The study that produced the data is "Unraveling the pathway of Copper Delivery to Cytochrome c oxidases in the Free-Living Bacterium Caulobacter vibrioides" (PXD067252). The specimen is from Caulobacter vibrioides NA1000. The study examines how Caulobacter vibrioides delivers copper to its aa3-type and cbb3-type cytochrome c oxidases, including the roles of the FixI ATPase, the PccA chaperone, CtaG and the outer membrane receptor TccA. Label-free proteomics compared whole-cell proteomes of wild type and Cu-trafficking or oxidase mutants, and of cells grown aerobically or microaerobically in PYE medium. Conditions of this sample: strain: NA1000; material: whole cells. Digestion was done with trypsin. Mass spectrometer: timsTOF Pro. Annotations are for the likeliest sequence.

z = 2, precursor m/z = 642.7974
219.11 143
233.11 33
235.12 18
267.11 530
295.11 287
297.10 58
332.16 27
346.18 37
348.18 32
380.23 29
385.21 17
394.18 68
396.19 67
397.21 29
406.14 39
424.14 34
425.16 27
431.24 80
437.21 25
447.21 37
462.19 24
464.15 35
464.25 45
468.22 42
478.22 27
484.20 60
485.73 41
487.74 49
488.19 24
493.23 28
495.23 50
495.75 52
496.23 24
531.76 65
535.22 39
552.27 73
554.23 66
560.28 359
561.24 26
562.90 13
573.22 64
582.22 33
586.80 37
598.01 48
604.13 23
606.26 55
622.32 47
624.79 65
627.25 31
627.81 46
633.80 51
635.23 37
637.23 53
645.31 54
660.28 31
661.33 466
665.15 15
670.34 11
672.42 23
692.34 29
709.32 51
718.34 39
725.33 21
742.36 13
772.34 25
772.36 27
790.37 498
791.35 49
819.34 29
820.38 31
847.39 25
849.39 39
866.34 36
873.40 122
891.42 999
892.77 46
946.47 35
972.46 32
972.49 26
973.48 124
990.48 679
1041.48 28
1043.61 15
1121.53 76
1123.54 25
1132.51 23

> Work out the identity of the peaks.
431.24 = y3; 560.28 = y4; 661.33 = y5; 790.37 = y6; 891.42 = y7; 990.48 = y8; 495.75 = y8²⁺; 1121.53 = y9; 295.11 = b2; 394.18 = b3; 495.23 = b4; 725.33 = b6; 772.36 = y6-H2O; 873.40 = y7-H2O; 437.21 = y7-H2O²⁺; 972.49 = y8-H2O; 606.26 = b5-H2O; 267.11 = a2; 633.80 = p-H2O²⁺; 332.16 = internal MVT

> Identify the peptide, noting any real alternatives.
{"YMVTETEQQR": 0.99}

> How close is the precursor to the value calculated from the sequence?
The error is -1.1 ppm, given a calculated m/z of 642.7981.

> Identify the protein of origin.
protein O-GlcNAc transferase (CCNA_00118, A0A0H3C4I9), residues 503 to 512.